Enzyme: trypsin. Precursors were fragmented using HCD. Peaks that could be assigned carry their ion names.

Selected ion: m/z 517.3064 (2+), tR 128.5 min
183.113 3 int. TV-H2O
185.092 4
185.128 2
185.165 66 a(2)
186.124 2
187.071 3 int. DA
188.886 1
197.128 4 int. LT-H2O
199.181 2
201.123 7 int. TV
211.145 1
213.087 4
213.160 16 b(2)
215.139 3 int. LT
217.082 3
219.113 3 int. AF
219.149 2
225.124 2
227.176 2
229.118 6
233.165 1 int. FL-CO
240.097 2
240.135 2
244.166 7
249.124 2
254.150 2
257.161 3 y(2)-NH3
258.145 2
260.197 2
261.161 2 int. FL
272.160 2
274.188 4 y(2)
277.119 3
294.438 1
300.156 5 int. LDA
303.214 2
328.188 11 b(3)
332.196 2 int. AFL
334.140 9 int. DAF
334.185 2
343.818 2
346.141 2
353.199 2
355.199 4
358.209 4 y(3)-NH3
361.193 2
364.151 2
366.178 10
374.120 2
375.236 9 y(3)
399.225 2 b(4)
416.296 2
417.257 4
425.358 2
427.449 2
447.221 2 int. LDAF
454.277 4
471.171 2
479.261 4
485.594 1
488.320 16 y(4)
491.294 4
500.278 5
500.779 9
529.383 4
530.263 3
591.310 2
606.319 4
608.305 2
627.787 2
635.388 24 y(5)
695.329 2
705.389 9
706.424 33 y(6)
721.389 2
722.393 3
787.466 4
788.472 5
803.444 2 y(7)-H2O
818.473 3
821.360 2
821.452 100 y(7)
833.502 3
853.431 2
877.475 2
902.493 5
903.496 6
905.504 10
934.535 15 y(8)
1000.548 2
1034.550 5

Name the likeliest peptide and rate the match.
VLDAFLTVR - 99%
Another precursor seems to contribute: IDHIIEMNVPDEEIIKR, 4+, precursor 516.78. Ions: 229.118 b(2), 303.214 y(2), 366.178 b(3), 416.296 y(3), 479.261 b(4), 529.383 y(4), 721.389 b(6), 787.466 y(6), 902.493 y(7)